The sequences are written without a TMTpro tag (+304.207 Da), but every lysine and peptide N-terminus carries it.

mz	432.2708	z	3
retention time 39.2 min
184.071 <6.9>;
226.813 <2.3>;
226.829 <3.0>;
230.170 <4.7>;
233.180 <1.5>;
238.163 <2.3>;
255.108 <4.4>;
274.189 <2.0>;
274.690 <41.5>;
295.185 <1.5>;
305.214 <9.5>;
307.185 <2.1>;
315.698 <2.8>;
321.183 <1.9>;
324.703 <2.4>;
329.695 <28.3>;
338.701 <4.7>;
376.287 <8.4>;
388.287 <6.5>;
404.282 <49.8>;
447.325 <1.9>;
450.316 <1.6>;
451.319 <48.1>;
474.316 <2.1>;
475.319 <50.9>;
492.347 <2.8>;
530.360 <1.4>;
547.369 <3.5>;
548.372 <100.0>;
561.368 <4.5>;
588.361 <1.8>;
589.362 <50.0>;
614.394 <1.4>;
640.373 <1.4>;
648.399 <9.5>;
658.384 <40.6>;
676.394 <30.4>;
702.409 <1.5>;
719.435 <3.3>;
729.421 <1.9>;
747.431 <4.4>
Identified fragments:
* 274.690 = y2++
* 305.214 = cleaved tag
* 376.287 = a1
* 404.282 = b1
* 447.325 = a2
* 451.319 = y1
* 475.319 = b2
* 530.360 = y2-H2O
* 548.372 = y2
* 561.368 = a3
* 589.362 = b3
* 648.399 = a4
* 658.384 = b4-H2O
* 676.394 = b4
* 719.435 = a5
* 729.421 = b5-H2O
* 747.431 = b5
Hits: {"VANSAPK": 0.99}
Mods: only the fixed ones
Chemical formula: C45[13C]14H101N11[15N]4O16
Calculated mass: 1293.7902 Da
Intensity explained: 83%
Cleavages seen: 6 of 6
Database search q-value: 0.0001
From protein: ABC-type Dipeptide transport protein, periplasmic (dppA, Q6MQU9)
Species: Bdellovibrio bacteriovorus

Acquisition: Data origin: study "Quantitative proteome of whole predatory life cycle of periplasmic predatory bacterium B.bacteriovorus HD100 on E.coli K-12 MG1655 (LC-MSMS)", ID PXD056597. Sample organism: Bdellovibrio bacteriovorus HD100. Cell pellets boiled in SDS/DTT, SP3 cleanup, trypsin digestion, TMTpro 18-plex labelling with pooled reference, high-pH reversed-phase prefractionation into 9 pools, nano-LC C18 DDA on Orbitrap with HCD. Experimental condition: strain: HD100 and K-12 MG1655; material: cell pellet; genotype: wild type; medium: Ca/HEPES buffer. Digested with trypsin. Note that the instrument was Orbitrap Fusion Lumos.